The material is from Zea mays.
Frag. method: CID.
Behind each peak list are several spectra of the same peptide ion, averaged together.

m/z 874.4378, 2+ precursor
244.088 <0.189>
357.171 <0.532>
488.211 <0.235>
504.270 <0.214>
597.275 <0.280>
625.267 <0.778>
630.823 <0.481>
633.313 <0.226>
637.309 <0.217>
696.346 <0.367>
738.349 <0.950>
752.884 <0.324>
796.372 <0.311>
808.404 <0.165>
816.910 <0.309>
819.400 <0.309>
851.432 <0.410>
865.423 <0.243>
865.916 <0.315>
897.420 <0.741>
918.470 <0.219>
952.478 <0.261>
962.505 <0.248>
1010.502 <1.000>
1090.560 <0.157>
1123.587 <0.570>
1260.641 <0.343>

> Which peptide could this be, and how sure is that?
DQLMHLLTYETVER
P(correct): 0.99
Also possible: nothing close

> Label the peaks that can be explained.
b2 at 244.088, b3 at 357.171, b4 at 488.211, y4 at 504.270, a5 at 597.275, b5 at 625.267, y10²⁺ at 630.823, y5 at 633.313, y11²⁺ at 696.346, b6 at 738.349, y12²⁺ at 752.884, y6 at 796.372, y13-NH3²⁺ at 808.404, y13²⁺ at 816.910, b7 at 851.432, precursor-H2O²⁺ at 865.423, precursor-NH3²⁺ at 865.916, y7 at 897.420, b8 at 952.478, y8 at 1010.502, y9 at 1123.587, y10 at 1260.641

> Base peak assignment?
The signal at m/z 1010.502 is annotated y8: the last 8 residues (LTYETVER), charge 1+.

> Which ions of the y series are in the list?
y4, y5, y6, y7, y8, y9, y10, y11, y12 and y13.

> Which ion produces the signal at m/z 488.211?
That peak, m/z 488.211, is b4: the first 4 residues (DQLM), charge 1+.